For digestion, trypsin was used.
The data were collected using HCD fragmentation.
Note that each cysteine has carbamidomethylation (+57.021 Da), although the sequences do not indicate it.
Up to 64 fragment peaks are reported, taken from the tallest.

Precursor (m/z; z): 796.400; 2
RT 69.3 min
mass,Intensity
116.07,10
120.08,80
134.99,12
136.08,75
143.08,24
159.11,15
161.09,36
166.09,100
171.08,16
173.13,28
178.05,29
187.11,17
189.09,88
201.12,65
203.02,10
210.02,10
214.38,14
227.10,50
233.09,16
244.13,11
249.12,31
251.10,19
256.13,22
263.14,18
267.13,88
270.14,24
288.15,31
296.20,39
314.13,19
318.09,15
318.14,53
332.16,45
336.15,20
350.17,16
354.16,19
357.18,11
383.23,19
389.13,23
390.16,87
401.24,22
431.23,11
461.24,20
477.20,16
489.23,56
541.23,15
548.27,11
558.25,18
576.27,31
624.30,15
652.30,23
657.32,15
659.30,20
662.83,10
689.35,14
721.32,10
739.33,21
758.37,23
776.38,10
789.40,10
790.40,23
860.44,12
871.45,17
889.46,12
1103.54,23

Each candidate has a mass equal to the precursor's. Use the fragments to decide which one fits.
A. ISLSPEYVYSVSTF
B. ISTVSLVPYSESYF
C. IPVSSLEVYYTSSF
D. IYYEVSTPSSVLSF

A fits best.

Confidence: 99%
Peak annotations: 166.09 -> y1 +F, 267.13 -> y2 +T, 354.16 -> y3 +S, 201.12 -> b2 +IS, 401.24 -> b4 +LS, 790.40 -> b7 +PEY, 889.46 -> b8 +V, 249.12 -> y2-H2O, 336.15 -> y3-H2O, 296.20 -> b3-H2O, 383.23 -> b4-H2O, 871.45 -> b8-H2O, 173.13 -> a2, 270.14 -> internal SLS-H2O, 288.15 -> internal SLS, 314.13 -> internal SPE, 332.16 -> internal VYS-H2O, 350.17 -> internal VYS, 390.16 -> internal PEY, 477.20 -> internal SPEY, 489.23 -> internal PEYV, 652.30 -> internal PEYVY, 739.33 -> internal PEYVYS, 120.08 -> Imm-F, 136.08 -> Imm-Y